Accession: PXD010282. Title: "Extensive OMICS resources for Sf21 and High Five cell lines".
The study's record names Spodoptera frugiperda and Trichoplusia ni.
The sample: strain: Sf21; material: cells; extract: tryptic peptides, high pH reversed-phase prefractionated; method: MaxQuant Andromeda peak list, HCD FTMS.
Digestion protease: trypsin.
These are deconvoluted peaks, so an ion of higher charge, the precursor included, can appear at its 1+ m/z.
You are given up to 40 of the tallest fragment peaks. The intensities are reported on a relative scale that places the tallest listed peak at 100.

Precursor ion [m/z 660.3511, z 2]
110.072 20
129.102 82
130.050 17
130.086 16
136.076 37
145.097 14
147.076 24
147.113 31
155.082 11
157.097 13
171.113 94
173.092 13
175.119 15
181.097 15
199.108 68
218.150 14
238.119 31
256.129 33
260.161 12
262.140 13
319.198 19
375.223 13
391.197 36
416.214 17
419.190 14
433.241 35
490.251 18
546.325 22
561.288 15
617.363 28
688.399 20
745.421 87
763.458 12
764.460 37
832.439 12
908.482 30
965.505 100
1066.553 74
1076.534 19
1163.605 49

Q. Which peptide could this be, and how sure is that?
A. GVPTGYGAALNTAK [almost certain]

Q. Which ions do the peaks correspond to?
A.
| m/z | ion |
|---|---|
| 965.505 | y10 |
| 171.113 | internal PT-CO |
| 745.421 | y8 |
| 129.102 | a2 |
| 1066.553 | y11 |
| 199.108 | internal PT |
| 1163.605 | y12 |
| 136.076 | imm Y |
| 433.241 | y4 |
| 256.129 | internal PTG |
| 238.119 | internal PTG-H2O |
| 147.113 | y1 |
| 908.482 | y9 |
| 617.363 | y6 |
| 546.325 | y5 |
| 688.399 | y7 |
| 319.198 | y3 |
| 416.214 | y4-NH3 |
| 130.086 | y1-NH3 |
| 181.097 | internal PT-H2O |
| 218.150 | y2 |
| 145.097 | internal TA-CO |
| 419.190 | internal PTGY |
| 173.092 | internal TA |
| 157.097 | b2 |
| 155.082 | internal TA-H2O |

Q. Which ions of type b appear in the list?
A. b2.